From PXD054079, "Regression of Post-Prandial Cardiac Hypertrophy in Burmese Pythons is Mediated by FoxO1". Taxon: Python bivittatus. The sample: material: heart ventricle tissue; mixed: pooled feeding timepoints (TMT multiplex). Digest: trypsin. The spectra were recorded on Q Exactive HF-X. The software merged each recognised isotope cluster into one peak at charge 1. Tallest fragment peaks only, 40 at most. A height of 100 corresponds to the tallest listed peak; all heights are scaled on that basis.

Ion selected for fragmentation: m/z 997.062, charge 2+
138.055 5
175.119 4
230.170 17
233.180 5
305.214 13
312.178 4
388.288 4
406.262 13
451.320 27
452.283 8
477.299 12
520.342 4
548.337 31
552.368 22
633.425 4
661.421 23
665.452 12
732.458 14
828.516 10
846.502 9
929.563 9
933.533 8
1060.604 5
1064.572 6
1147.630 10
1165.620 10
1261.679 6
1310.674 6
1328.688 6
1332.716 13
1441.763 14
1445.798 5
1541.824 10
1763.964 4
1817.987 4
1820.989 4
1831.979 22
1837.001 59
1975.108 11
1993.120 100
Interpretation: (tmtpro)-TAAIANSMTYLTK(tmtpro)
Match confidence: good
Next best: none close
PTMs: a TMTpro tag on the N-terminus and a TMTpro tag on K13; Calculated monoisotopic mass: 1992.1211 Da; Matched intensity: 71%; Bonds covered: 12 of 12; Protein: UDP-glucose ceramide glucosyltransferase-like 1 (UGGT1, A0A9F2N2D3); Protein positions: 709-721; Organism: Python bivittatus; Neutral mass: 1992.109 Da; Order not fixed by the main ion series: none
Annotation: 451.320: y1, 552.368: y2, 665.452: y3, 828.516: y4, 929.563: y5, 1060.604: y6, 1147.630: y7, 1261.679: y8, 1332.716: y9, 1445.798: y10, 406.262: b1, 477.299: b2, 548.337: b3, 661.421: b4, 732.458: b5, 846.502: b6, 933.533: b7, 1064.572: b8, 1165.620: b9, 1328.688: b10, 1441.763: b11, 1310.674: b10-H2O, 520.342: a3, 633.425: a4, 1993.120: parent, 305.214: whole tag